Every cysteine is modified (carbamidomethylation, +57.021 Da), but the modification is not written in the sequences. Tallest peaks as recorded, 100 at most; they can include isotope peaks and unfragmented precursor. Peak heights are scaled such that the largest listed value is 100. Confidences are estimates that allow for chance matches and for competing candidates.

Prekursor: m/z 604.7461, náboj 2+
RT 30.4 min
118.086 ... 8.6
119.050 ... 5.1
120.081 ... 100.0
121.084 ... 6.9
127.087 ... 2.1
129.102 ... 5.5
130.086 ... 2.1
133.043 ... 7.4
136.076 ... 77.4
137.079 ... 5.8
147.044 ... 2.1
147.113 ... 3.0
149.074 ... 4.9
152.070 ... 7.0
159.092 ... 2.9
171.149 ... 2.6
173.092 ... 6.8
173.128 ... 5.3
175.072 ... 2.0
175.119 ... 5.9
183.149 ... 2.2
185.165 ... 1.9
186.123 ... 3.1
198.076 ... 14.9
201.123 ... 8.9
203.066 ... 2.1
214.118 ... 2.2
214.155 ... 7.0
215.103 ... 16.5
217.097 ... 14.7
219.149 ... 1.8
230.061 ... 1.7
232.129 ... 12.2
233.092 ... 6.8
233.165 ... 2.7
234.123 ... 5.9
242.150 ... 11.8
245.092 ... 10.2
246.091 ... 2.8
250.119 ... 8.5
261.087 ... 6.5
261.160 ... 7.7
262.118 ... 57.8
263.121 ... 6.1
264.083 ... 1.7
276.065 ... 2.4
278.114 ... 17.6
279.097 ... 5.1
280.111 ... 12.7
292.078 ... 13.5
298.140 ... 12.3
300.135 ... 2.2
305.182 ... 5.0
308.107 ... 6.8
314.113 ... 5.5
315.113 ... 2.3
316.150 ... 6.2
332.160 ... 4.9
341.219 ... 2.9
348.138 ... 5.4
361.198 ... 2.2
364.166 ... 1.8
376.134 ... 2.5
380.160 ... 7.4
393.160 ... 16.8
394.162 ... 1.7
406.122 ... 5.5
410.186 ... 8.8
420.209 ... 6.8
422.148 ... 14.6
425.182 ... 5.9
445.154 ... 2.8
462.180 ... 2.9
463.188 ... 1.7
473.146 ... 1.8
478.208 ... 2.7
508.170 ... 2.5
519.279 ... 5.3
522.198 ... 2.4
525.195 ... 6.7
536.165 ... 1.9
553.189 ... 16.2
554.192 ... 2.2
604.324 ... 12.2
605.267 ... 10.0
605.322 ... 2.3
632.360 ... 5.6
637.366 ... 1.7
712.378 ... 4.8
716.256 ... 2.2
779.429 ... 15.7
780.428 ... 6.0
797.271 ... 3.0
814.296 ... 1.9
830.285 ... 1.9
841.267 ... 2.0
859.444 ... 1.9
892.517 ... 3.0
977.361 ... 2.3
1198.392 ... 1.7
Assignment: FNMCFNYNV (99%)
Monoisotopic mass: 1207.4791 Da
Precursor mass error: -1.2 ppm
Source protein: Mucin-5B (MUC5B, Q9HC84)
Location: 1866-1874
Protein's organism: Homo sapiens
Measured neutral mass: 1207.478 Da
Peptide ends: one end was not made by the enzyme
Order not shown by the fragments: F1-N2, F5-N6
Annotation:
y(1): 118.09
y(2): 232.13
b(2): 262.12
b(3): 393.16
b(4): 553.19
b(6): 814.30
b(7): 977.36
y(2)-18: 214.12
y(2)-17: 215.10
b(2)-17: 245.09
b(3)-17: 376.13
b(4)-17: 536.17
b(6)-17: 797.27
a(2): 234.12
a(4): 525.20
internal NM: 246.09
internal NY-28: 250.12
internal MC-28: 264.08
internal NY: 278.11
internal CF-28: 280.11
internal MC: 292.08
internal CF: 308.11
internal NMC: 406.12
internal CFN: 422.15
internal FNY: 425.18
imm F: 120.08
imm C(cam): 133.04
imm Y: 136.08
imm F M+1: 121.08
imm Y M+1: 137.08
b(2) M+1: 263.12
b(3) M+1: 394.16
b(4) M+1: 554.19

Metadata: Sample source (organism): Homo sapiens. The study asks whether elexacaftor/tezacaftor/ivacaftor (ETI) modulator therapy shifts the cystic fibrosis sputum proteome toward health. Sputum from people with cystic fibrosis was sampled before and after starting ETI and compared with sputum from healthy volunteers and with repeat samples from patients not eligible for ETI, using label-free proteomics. Conditions of this sample: material: sputum. Digestion protease: trypsin. The data come from Q Exactive HF.